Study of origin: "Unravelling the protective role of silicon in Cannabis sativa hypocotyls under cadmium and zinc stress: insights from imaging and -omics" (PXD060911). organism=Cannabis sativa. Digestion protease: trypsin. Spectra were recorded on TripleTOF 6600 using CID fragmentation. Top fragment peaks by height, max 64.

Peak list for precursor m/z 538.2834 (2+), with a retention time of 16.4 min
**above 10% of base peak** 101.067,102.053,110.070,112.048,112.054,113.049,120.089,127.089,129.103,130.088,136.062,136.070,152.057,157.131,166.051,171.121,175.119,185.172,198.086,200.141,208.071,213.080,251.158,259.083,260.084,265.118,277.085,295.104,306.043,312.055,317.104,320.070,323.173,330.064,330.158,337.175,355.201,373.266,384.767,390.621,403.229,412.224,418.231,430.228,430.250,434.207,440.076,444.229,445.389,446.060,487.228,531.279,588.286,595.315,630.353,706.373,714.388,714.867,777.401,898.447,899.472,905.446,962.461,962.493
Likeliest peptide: IGQM(ox)VQVER
Posterior probability: 0.99
Runners-up: none close
Mods: oxidation on M4 | Calculated monoisotopic mass: 1074.5492 Da | Precursor mass error: +2.8 ppm | Share of listed intensity explained: 24% | Neutral mass: 1074.552 Da | Stretches of unproven order: V7-E8
Interpreted peaks:
175.119	y1
403.229	y3
444.229	y7-H2O²⁺
531.279	y4
630.353	y5
777.401	y6
905.446	y7
962.461	y8